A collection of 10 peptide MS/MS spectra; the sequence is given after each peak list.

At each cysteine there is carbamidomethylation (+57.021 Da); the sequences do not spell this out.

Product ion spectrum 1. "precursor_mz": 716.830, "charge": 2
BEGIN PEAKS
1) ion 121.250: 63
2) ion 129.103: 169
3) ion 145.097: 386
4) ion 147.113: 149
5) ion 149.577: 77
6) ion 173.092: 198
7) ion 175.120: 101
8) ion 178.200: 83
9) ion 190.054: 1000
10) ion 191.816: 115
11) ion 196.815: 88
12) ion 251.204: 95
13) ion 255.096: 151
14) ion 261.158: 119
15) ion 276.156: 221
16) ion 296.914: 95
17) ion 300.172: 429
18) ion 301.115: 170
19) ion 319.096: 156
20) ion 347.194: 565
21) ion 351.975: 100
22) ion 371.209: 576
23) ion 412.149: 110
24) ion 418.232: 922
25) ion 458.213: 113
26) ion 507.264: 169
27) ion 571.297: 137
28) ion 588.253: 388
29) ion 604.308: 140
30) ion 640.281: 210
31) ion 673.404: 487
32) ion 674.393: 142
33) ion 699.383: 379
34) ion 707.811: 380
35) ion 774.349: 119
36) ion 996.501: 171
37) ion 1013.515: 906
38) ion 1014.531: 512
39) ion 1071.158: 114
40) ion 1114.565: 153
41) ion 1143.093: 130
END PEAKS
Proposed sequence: [+42.0106]-M[+15.9949]ETPYQNHINK, 0.99
Mods: acetylation on the N-terminus and oxidation on M1 | Molecular formula: C61H93N17O21S | Share of listed intensity explained: 31%
Peak labels:
y(1)	147.113
y(2)	261.158
y(8)	1013.515
y(8)++	507.264
y(9)	1114.565
b(1)	190.054
b(2)	319.096
y(1)-H2O	129.103
y(8)-NH3	996.501
b(2)-CH4SO	255.096
internal-PYQNH	640.281

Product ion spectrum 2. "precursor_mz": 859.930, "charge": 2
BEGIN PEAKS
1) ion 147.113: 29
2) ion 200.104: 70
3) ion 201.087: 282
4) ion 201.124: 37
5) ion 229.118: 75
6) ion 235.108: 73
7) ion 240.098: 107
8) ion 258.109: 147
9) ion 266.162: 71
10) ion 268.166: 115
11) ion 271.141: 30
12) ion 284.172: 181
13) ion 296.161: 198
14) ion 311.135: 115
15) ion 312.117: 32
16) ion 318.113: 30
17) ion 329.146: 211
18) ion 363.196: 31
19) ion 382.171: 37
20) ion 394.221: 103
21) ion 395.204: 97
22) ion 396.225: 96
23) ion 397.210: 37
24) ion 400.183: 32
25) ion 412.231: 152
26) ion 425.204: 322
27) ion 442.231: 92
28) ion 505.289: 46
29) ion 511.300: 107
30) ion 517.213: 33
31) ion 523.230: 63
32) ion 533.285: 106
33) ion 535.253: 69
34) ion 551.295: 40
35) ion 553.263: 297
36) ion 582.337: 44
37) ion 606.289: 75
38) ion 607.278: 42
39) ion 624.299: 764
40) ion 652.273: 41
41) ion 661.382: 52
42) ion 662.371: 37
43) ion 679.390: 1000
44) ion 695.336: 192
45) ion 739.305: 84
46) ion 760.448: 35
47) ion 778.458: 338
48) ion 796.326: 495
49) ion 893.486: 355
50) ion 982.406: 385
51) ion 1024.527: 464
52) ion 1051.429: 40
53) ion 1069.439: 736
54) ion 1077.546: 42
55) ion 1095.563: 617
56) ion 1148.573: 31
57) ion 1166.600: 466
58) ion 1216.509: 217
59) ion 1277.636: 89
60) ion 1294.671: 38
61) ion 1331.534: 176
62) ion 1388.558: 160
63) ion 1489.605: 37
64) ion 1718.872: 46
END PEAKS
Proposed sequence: [-17.0265]-QLAEQAAMDVPAVQHK, 0.99
Mods: cyclisation to pyroglutamate on the N-terminus | Molecular formula: C74H119N21O24S | Share of listed intensity explained: 71%
Peak labels:
y(1)	147.113
y(2)	284.172
y(3)	412.231
y(4)	511.300
y(5)	582.337
y(6)	679.390
y(7)	778.458
y(8)	893.486
y(9)	1024.527
y(10)	1095.563
y(11)	1166.600
b(3)	296.161
b(4)	425.204
b(5)	553.263
b(6)	624.299
b(7)	695.336
y(2)-H2O	266.162
y(3)-H2O	394.221
y(3)-NH3	395.204
y(10)-H2O	1077.546
y(12)-NH3	1277.636
b(5)-H2O	535.253
b(6)-H2O	606.289
b(6)-NH3	607.278
a(3)	268.166
a(4)	397.210
internal-QA	200.104
internal-AE	201.087
internal-EQ-H2O	240.098
internal-EQ	258.109
internal-QAA	271.141
internal-AEQ-H2O	311.135
internal-AMD	318.113
internal-AEQ	329.146
internal-PAVQ	396.225
internal-AEQA	400.183
internal-LAEQ	442.231
internal-PAVQH	533.285

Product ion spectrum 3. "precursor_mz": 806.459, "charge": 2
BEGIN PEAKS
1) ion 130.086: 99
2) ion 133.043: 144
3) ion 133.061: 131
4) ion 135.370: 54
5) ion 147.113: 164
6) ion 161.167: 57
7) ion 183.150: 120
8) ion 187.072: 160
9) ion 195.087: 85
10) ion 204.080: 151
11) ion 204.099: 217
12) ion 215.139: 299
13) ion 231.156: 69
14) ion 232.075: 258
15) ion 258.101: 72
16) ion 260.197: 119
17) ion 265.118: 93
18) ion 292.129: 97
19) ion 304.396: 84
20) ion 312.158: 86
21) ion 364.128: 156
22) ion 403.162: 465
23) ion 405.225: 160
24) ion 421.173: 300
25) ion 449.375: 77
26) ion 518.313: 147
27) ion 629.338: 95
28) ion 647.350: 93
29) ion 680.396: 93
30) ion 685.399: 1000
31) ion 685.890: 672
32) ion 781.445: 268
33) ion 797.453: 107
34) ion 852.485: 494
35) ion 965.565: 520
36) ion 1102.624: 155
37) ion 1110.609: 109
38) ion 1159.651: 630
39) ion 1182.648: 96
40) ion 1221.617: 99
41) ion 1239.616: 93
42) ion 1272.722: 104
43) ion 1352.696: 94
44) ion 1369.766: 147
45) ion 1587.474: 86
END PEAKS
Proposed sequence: ELPLGHIATSYGLLK, 0.99
Mods: none | Molecular formula: C75H122N18O21 | Share of listed intensity explained: 56%
Peak labels:
y(1)	147.113
y(2)	260.197
y(6)	680.396
y(7)	781.445
y(8)	852.485
y(9)	965.565
y(10)	1102.624
y(11)	1159.651
y(12)	1272.722
y(13)	1369.766
y(13)++	685.399
b(6)	647.350
b(12)	1239.616
b(13)	1352.696
y(1)-NH3	130.086
b(6)-H2O	629.338
b(12)-H2O	1221.617
a(2)	215.139
p-H2O++	797.453
internal-GH	195.087
internal-PLGH	405.225

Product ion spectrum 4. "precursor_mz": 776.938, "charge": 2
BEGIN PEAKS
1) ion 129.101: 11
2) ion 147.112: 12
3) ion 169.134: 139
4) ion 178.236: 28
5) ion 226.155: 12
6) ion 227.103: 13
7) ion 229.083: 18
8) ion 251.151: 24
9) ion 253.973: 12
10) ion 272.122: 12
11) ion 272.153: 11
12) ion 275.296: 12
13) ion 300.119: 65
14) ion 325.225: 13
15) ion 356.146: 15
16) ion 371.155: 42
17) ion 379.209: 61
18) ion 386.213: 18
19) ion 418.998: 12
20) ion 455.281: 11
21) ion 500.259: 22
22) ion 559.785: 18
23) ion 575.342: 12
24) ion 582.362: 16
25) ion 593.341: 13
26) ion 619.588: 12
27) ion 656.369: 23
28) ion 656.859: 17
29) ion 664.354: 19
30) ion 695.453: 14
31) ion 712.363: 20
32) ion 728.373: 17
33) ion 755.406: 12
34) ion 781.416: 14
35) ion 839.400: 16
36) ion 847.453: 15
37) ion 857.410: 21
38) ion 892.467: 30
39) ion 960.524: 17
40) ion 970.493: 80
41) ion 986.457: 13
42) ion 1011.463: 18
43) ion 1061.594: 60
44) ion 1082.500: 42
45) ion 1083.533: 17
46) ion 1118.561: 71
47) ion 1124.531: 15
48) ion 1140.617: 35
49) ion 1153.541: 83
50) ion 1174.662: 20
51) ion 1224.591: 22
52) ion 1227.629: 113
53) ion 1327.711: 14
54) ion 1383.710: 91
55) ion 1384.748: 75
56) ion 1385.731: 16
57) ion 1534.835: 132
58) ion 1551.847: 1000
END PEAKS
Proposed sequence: LQHLTIASLATQEK, 0.90
Mods: none | Molecular formula: C68H117N19O22 | Share of listed intensity explained: 9%
Peak labels:
y(1)	147.112
y(8)	847.453
y(9)	960.524
y(10)	1061.594
y(11)	1174.662
y(12)++	656.369
b(3)	379.209
b(5)	593.341
b(11)++	575.342
y(1)-H2O	129.101

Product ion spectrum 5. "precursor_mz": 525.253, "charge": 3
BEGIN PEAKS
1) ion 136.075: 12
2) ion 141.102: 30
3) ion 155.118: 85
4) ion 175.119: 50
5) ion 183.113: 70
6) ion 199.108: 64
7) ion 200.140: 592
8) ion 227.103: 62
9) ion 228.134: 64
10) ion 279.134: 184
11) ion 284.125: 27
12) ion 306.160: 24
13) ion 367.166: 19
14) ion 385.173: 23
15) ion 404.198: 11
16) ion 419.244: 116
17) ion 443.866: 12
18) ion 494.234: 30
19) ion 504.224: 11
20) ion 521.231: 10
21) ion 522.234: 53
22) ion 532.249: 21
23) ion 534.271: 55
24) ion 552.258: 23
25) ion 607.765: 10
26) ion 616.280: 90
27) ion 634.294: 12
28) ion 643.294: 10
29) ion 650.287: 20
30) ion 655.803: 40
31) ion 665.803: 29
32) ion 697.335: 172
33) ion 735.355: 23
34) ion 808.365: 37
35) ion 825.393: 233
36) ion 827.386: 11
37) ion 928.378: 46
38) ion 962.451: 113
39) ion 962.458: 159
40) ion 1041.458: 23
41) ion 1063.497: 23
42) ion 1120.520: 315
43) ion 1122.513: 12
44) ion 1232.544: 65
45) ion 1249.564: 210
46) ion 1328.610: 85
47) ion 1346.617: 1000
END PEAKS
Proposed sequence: NIPEGTHQYDLMR, 0.99
Mods: none | Molecular formula: C67H104N20O22S | Share of listed intensity explained: 81%
Peak labels:
y(1)	175.119
y(2)	306.160
y(3)	419.244
y(4)	534.271
y(5)	697.335
y(6)	825.393
y(7)	962.451
y(8)	1063.497
y(8)++	532.249
y(9)	1120.520
y(10)	1249.564
y(11)	1346.617
b(2)	228.134
y(6)-NH3	808.365
y(6)-H2O++	404.198
y(10)-NH3	1232.544
y(10)-H2O++	616.280
y(11)-H2O	1328.610
a(2)	200.140
internal-PE-CO	199.108
internal-PE	227.103
internal-PEG	284.125
internal-PEGT	385.173
internal-PEGTH	522.234
internal-PEGTHQ	650.287
imm. Y	136.075

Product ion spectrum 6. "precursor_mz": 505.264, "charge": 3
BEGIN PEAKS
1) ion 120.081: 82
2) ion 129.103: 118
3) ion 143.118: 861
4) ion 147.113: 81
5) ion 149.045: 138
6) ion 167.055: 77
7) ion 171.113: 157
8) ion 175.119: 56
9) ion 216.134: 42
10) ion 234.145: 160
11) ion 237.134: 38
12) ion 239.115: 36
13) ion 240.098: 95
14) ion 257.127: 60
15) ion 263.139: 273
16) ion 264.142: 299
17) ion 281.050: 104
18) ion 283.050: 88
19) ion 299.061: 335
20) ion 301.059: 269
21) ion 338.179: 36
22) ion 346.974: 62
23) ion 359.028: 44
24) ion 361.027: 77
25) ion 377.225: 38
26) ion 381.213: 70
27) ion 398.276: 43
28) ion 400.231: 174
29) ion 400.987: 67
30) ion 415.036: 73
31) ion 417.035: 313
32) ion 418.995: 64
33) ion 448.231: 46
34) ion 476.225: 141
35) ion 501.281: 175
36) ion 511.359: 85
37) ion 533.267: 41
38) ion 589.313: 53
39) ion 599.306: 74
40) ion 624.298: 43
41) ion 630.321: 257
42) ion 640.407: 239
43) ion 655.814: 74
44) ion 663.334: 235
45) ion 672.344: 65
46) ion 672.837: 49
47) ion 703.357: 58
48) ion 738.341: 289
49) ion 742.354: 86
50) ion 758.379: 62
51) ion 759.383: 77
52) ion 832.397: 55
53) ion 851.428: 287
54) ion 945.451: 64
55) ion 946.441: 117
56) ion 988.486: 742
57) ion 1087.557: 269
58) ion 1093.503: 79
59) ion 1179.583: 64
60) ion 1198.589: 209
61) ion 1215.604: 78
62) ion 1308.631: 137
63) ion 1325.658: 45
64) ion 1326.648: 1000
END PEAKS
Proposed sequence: GLQQVHINENFSK, 0.99
Mods: none | Molecular formula: C66H104N20O21 | Share of listed intensity explained: 51%
Peak labels:
y(1)	147.113
y(2)	234.145
y(3)	381.213
y(5)	624.298
y(6)	738.341
y(7)	851.428
y(8)	988.486
y(9)	1087.557
y(10)	1215.604
y(11)++	672.344
b(2)	171.113
y(1)-H2O	129.103
y(2)-H2O	216.134
y(10)-NH3	1198.589
y(10)-H2O++	599.306
y(11)-H2O	1325.658
y(11)-NH3	1326.648
y(11)-H2O++	663.334
a(2)	143.118
internal-VH	237.134
internal-QQ	257.127
imm. F	120.081

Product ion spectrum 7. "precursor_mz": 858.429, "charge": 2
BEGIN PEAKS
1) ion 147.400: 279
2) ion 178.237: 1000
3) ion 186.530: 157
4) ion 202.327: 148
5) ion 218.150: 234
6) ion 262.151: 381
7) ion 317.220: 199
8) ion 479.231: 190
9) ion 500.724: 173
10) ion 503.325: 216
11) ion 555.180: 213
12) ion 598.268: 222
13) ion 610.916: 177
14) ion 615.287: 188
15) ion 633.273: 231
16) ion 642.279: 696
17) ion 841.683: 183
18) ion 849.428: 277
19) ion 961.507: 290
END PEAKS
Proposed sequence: QFENHVYSAHSVVAK, 0.90
Mods: none | Molecular formula: C77H114N22O23 | Share of listed intensity explained: 39%
Peak labels:
y(2)	218.150
y(3)	317.220
y(5)	503.325
y(9)	961.507
b(10)-H2O++	598.268
b(11)-NH3++	642.279
p-H2O++	849.428

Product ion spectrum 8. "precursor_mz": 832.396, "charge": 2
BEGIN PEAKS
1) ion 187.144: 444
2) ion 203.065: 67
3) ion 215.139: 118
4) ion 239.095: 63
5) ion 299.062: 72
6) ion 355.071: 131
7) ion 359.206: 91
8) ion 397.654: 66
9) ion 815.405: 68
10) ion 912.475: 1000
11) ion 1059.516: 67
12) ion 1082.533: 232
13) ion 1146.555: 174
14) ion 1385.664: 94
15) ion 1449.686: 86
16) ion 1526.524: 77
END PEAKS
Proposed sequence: TIDSTSM[+15.9949]PEEVVSPR, 0.90
Mods: oxidation on M7 | Molecular formula: C68H114N18O28S | Share of listed intensity explained: 72%
Peak labels:
y(3)	359.206
y(8)	912.475
y(9)	1059.516
y(10)	1146.555
b(2)	215.139
y(13)-CH4SO	1385.664
a(2)	187.144
internal-DS	203.065

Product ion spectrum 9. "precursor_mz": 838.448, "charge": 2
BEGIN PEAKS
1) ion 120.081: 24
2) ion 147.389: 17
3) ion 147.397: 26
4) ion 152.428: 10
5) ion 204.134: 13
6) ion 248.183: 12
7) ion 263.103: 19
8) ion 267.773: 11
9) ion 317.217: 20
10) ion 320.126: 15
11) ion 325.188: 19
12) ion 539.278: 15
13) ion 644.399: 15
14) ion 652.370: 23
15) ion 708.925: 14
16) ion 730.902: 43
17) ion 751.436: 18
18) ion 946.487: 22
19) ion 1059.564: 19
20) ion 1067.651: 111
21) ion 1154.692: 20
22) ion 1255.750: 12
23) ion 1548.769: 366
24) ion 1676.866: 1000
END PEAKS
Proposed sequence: FDGTTSPNLVDLVLGK, 0.90
Mods: none | Molecular formula: C75H122N18O25 | Share of listed intensity explained: 13%
Peak labels:
y(2)	204.134
y(3)	317.217
y(6)	644.399
y(10)	1067.651
y(11)	1154.692
y(12)	1255.750
b(2)	263.103
b(3)	320.126
imm. F	120.081

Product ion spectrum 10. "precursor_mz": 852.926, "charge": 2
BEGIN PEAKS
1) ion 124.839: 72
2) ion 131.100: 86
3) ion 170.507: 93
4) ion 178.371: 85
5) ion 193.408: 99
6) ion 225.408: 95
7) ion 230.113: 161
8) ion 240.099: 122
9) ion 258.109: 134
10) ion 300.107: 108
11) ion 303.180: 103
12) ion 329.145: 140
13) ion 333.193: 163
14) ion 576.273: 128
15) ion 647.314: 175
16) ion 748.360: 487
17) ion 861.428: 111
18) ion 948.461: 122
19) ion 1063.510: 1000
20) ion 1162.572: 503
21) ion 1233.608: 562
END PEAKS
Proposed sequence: LTQEAVDSITANEWK, 0.99
Mods: none | Molecular formula: C74H117N19O27 | Share of listed intensity explained: 81%
Peak labels:
y(2)	333.193
y(4)	576.273
y(5)	647.314
y(6)	748.360
y(8)	948.461
y(9)	1063.510
y(10)	1162.572
y(11)	1233.608
internal-TQ	230.113
internal-QE-H2O	240.099
internal-QE	258.109
internal-QEA	329.145

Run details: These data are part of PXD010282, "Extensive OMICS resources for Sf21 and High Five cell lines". Organisms in this study: Spodoptera frugiperda and Trichoplusia ni. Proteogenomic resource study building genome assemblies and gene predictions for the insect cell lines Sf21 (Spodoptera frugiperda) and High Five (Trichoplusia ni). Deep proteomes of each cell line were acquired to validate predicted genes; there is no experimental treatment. Cleavage enzyme: trypsin. Charge deconvolution was applied to those fragments whose charge was readable.